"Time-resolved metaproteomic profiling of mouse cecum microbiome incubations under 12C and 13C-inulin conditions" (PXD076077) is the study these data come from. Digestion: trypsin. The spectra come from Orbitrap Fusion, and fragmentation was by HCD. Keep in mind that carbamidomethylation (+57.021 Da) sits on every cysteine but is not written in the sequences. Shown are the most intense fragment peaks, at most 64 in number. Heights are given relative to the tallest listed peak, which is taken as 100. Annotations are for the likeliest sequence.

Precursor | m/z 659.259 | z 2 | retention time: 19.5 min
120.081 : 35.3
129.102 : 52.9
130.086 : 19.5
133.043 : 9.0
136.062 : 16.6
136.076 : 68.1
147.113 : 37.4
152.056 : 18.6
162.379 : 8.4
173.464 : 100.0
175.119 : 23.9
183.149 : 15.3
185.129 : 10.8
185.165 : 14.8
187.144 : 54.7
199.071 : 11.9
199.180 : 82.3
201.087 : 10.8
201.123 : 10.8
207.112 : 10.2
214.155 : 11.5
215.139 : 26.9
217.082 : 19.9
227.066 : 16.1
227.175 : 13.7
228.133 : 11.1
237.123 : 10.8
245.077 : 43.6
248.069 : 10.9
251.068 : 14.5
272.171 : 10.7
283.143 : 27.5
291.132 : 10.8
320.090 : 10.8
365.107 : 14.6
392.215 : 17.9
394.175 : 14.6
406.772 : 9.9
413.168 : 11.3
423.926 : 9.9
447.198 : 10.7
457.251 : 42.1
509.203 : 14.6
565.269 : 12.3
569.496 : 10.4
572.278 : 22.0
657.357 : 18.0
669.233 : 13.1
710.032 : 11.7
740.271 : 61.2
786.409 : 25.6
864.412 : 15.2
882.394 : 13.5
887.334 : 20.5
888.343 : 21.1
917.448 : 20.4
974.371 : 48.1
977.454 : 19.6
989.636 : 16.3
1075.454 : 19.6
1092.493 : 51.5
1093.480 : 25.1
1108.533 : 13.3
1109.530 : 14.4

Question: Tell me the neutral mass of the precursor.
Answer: With 1.00728 as the proton mass, (m/z − 1.00728) × 2 = 1316.503 Da.

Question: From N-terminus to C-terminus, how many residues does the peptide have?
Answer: 11 residues in total.

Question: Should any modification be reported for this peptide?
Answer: Modifications to report: none.

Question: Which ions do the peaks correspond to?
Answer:
120.08	imm F
129.10	y1-H2O
130.09	y1-NH3
133.04	imm C(cam)
147.11	y1
217.08	a2
227.07	b2-H2O
245.08	b2
394.18	y3
413.17	b4-H2O
509.20	y4
669.23	y5
740.27	y6
887.33	y7
888.34	y7 isotope
974.37	y8

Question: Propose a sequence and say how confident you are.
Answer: EDVSFACDCSK (secure, 99%)

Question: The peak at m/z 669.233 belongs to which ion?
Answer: The peak at m/z 669.233 is y5: the last 5 residues (CDCSK), charge 1+.

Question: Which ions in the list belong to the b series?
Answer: b2.

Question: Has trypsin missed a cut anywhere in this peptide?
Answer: The peptide contains none.

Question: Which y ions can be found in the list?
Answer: y1, y3, y4, y5, y6, y7 and y8.